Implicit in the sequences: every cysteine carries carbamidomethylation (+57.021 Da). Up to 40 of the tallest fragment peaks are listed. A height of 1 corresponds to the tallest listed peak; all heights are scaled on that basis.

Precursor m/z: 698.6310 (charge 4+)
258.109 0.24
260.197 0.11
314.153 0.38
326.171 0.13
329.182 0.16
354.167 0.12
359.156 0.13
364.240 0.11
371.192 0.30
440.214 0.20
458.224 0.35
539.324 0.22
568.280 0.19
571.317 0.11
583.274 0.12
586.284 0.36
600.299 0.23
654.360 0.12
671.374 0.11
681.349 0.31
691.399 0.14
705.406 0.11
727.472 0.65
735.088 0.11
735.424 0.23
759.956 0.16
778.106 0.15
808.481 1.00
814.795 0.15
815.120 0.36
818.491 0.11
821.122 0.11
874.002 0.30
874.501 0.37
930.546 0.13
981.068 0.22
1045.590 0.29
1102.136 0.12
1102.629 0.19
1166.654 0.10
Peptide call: MSLQEIETLMPHDLINAKPVTAVIK
How sure: highly likely, 90%
Modifications: none
Formula: C124H211N31O37S2
Theoretical neutral mass: 2790.5024 Da
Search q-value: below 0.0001
Source protein: DNA-directed RNA polymerase subunit beta (rpoB, Q1D7U3)
Location: 501-525
Organism: Myxococcus xanthus
Peaks accounted for:
* 260.197 = y(2)
* 727.472 = y(7)
* 364.240 = y(7)++
* 759.956 = y(14)++
* 808.481 = y(15)++
* 539.324 = y(15)+++
* 874.002 = y(16)++
* 930.546 = y(17)++
* 981.068 = y(18)++
* 1045.590 = y(19)++
* 1102.136 = y(20)++
* 735.088 = y(20)+++
* 1166.654 = y(21)++
* 778.106 = y(21)+++
* 314.153 = b(3)-H2O
* 258.109 = int. QE
* 329.182 = int. SLQ
* 371.192 = int. LQE
* 458.224 = int. SLQE
* 735.424 = y(20)+++ M+1
* 874.501 = y(16)++ M+1
* 1102.629 = y(20)++ M+1

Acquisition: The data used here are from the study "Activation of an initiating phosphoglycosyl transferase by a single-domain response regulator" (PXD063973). Derived from Myxococcus xanthus DK 1622. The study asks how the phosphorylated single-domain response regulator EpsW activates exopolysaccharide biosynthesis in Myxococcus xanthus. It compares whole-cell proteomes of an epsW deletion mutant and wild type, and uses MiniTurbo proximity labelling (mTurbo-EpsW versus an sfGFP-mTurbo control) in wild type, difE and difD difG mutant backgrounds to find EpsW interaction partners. Conditions of this sample: strain: DK1622 background; material: cells. Digest: trypsin. Acquired on Orbitrap Exploris 480 with HCD.